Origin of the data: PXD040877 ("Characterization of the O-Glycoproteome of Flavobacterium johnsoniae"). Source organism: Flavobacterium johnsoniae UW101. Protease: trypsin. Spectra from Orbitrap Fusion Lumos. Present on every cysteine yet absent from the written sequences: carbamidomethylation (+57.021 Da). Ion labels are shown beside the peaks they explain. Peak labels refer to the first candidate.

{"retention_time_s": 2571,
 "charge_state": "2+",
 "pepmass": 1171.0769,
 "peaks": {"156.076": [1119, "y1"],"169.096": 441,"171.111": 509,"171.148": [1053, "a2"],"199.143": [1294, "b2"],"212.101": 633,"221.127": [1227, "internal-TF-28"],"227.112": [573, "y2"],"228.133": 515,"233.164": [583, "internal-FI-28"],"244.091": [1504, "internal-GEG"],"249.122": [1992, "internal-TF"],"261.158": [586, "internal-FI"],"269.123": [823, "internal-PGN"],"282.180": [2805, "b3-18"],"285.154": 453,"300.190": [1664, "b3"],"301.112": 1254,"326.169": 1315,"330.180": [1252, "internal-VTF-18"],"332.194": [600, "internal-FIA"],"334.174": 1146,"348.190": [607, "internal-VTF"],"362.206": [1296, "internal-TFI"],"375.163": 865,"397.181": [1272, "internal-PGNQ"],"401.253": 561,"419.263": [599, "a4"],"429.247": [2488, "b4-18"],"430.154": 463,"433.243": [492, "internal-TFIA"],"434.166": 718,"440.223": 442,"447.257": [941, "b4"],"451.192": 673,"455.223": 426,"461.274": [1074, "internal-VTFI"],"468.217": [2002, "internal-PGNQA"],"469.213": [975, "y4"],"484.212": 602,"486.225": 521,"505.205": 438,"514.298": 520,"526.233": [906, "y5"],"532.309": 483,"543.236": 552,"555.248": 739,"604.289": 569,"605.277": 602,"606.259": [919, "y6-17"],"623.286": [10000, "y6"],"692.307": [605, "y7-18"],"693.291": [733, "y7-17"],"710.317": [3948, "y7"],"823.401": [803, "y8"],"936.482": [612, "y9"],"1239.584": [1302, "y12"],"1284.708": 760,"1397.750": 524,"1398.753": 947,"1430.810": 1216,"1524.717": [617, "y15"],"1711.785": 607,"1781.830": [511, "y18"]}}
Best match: VVTFIAGEGDISTDLLSPGNQAH
Estimated confidence: 0.99
Modifications: none
Formula: C102H161N27O36
Backbone bonds with an ion: 14 of 22
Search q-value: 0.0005
From protein: Aconitase (Fjoh_1951, A5FII7)
Termini: one end was not made by the enzyme
Order not shown by the fragments: A6-E8, G9-I11, S12-D14, N20-Q21